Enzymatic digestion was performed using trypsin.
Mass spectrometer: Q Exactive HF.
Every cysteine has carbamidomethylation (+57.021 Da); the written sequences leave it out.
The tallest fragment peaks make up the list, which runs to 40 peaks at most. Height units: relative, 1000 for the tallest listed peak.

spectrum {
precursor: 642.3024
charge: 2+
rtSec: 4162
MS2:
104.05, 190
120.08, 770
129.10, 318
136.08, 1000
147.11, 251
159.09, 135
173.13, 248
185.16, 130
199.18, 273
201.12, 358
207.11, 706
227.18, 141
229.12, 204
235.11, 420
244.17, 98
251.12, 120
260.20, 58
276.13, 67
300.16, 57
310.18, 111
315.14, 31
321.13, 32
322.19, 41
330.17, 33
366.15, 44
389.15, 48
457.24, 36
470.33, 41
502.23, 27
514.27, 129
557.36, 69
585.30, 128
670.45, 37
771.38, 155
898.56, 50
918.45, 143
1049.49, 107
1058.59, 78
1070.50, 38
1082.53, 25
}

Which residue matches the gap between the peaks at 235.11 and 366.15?
The separation is 131.04, consistent with methionine (M) at residue mass 131.04.

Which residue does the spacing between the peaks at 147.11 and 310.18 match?
The step is 163.07; tyrosine (Y) has residue mass 163.06 and matches it.

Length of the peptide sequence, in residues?
10 residues long.

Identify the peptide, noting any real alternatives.
AYMFWAGFYK 0.99

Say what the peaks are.
147.11 y1, 310.18 y2, 457.24 y3, 514.27 y4, 585.30 y5, 771.38 y6, 918.45 y7, 1049.49 y8, 235.11 b2, 366.15 b3, 129.10 y1-H2O, 207.11 a2, 276.13 internal-AGF, 315.14 internal-WAG, 104.05 Imm-M, 120.08 Imm-F, 136.08 Imm-Y, 159.09 Imm-W

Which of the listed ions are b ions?
b2 and b3.

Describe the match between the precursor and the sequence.
The theoretical m/z is 642.2995, which gives an error of +4.5 ppm.